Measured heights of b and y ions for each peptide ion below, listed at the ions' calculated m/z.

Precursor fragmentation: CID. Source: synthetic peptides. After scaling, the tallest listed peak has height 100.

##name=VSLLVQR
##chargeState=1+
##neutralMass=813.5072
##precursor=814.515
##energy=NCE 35
mz RelativeIntensity Annotation
300.192 31 b3
303.178 16 y2
402.246 14 y3
413.276 100 b4
512.344 46 b5
515.330 30 y4
628.414 39 y5
640.403 20 b6
715.446 7 y6
$$$$

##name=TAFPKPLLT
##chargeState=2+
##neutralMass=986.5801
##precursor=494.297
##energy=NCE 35
mz RelativeIntensity Annotation
173.092 10 b2
233.150 2 y2
320.160 34 b3
334.721 3 y6(2+)
408.255 100 y7(2+)
417.213 2 b4
434.768 14 b8(2+)
443.286 2 y4
571.381 2 y5
668.434 84 y6
755.445 4 b7
815.503 22 y7
868.529 13 b8
$$$$

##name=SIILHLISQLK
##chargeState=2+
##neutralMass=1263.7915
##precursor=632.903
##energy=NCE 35
mz RelativeIntensity Annotation
201.123 11 b2
260.197 5 y2
314.207 24 b3
388.255 5 y3
419.761 35 y7(2+)
427.292 7 b4
475.287 39 y4
476.303 35 y8(2+)
503.308 2 b9(2+)
532.845 71 y9(2+)
559.850 2 b10(2+)
564.350 26 b5
588.372 45 y5
589.387 19 y10(2+)
677.434 40 b6
701.456 56 y6
790.519 30 b7
838.515 100 y7
877.551 8 b8
951.599 46 y8
1005.609 10 b9
1064.683 22 y9
1118.693 18 b10
$$$$

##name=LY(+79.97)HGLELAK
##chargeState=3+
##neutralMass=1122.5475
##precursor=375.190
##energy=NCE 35
mz RelativeIntensity Annotation
147.113 21 y1
166.121 1 y3(2+)
218.150 10 y2
247.594 16 b3(2+)
276.104 7 b4(2+)
287.184 4 y5(2+)
315.695 8 y6(2+)
331.234 41 y3
332.646 14 b5(2+)
357.121 67 b2
384.224 3 y7(2+)
397.168 15 b6(2+)
453.710 13 b7(2+)
460.277 52 y4
489.228 12 b8(2+)
494.180 14 b3
505.739 100 y8(2+)
551.201 11 b4
573.361 3 y5
630.382 5 y6
664.285 6 b5
793.328 11 b6
906.412 3 b7
$$$$

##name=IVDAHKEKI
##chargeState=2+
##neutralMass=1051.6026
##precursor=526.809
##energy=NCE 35
mz RelativeIntensity Annotation
213.160 10 b2
260.197 5 y2
328.187 12 b3
363.219 6 y6(2+)
389.239 3 y3
399.224 2 b4
420.732 45 y7(2+)
461.261 100 b8(2+)
470.267 60 y8(2+)
517.334 11 y4
536.283 5 b5
654.393 13 y5
664.378 6 b6
725.430 10 y6
793.420 6 b7
840.457 48 y7
921.515 2 b8
939.526 4 y8
$$$$

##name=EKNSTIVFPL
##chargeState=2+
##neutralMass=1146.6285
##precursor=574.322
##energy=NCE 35
mz RelativeIntensity Annotation
229.155 93 y2
258.145 1 b2
372.188 2 b3
376.223 100 y3
459.220 7 b4
460.248 7 b8(2+)
475.292 18 y4
508.774 35 b9(2+)
509.800 11 y9(2+)
560.267 38 b5
588.376 7 y5
673.352 18 b6
689.423 4 y6
772.420 59 b7
776.455 2 y7
890.498 6 y8
919.488 83 b8
1016.541 1 b9
$$$$

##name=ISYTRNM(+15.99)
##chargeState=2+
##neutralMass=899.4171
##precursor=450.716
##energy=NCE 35
mz RelativeIntensity Annotation
166.053 3 y1
201.123 39 b2
280.096 8 y2
350.658 46 y5(2+)
364.187 2 b3
394.174 8 y6(2+)
436.197 14 y3
465.234 3 b4
537.245 34 y4
621.336 9 b5
700.308 100 y5
735.378 6 b6
787.340 34 y6
$$$$

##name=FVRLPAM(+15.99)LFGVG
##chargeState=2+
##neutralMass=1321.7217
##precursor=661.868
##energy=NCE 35
mz RelativeIntensity Annotation
379.198 1 y4
403.245 3 b3
472.773 2 b8(2+)
492.282 1 y5
516.329 3 b4
546.307 13 b9(2+)
574.818 32 b10(2+)
588.334 1 y11(2+)
624.352 100 b11(2+)
639.317 3 y6
684.419 1 b6
807.407 3 y8
831.455 3 b7
920.491 3 y9
944.539 5 b8
1076.592 1 y10
1091.607 6 b9
1148.629 5 b10
$$$$

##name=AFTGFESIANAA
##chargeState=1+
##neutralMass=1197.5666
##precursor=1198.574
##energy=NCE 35
mz RelativeIntensity Annotation
524.250 2 b5
546.288 2 y6
653.293 6 b6
675.331 2 y7
740.325 4 b7
822.399 2 y8
853.409 11 b8
879.421 3 y9
924.446 12 b9
980.468 4 y10
1038.489 19 b10
1109.526 100 b11
1127.537 1 y11
$$$$

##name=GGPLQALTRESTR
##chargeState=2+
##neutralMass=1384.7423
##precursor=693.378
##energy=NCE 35
mz RelativeIntensity Annotation
212.103 13 b3
276.167 11 y2
325.187 18 b4
363.199 67 y3
375.199 3 y6(2+)
431.741 7 y7(2+)
447.761 7 b9(2+)
453.246 8 b5
467.259 11 y8(2+)
492.241 39 y4
512.283 2 b10(2+)
524.283 21 b6
531.289 15 y9(2+)
555.799 16 b11(2+)
587.831 23 y10(2+)
606.323 16 b12(2+)
636.357 57 y11(2+)
637.367 28 b7
648.342 16 y5
664.868 92 y12(2+)
738.414 8 b8
749.390 10 y6
862.474 7 y7
894.516 21 b9
933.511 13 y8
1023.558 100 b10
1061.570 5 y9
1110.590 21 b11
1174.654 3 y10
1211.638 46 b12
$$$$

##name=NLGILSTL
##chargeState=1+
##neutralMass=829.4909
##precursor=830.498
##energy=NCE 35
mz RelativeIntensity Annotation
285.156 34 b3
320.182 2 y3
398.240 69 b4
433.266 14 y4
511.324 100 b5
546.350 7 y5
598.356 55 b6
603.371 20 y6
699.404 60 b7
716.455 11 y7
$$$$

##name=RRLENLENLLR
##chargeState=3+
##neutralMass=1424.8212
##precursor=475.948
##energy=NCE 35
mz RelativeIntensity Annotation
157.108 7 b2(2+)
175.119 46 y1
201.147 1 y3(2+)
213.650 4 b3(2+)
278.172 28 b4(2+)
288.203 15 y2
313.210 4 b2
322.690 1 y5(2+)
335.193 25 b5(2+)
379.232 1 y6(2+)
391.735 14 b6(2+)
401.287 18 y3
426.294 2 b3
456.257 71 b7(2+)
513.278 84 b8(2+)
515.330 84 y4
555.336 64 b4
569.820 100 b9(2+)
626.362 85 b10(2+)
635.367 26 y10(2+)
644.373 46 y5
669.379 2 b5
757.457 14 y6
871.500 15 y7
1000.542 2 y8
1025.549 1 b8
1113.626 3 y9
$$$$

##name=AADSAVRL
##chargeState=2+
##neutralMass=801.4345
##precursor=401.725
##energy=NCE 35
mz RelativeIntensity Annotation
132.102 7 y1
143.081 27 b2
258.108 23 b3
288.203 24 y2
330.687 10 y6(2+)
336.177 23 b7(2+)
345.140 21 b4
366.206 3 y7(2+)
387.271 78 y3
416.178 40 b5
458.309 31 y4
515.246 13 b6
545.341 36 y5
660.367 100 y6
671.347 27 b7
731.405 3 y7
$$$$

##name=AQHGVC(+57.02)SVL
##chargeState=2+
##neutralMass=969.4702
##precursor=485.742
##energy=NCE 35
mz RelativeIntensity Annotation
200.103 1 b2
231.170 4 y2
318.202 3 y3
337.162 2 b3
370.661 8 b7(2+)
394.183 2 b4
420.195 100 b8(2+)
478.233 7 y4
493.252 8 b5
653.282 11 b6
740.314 8 b7
839.383 20 b8
$$$$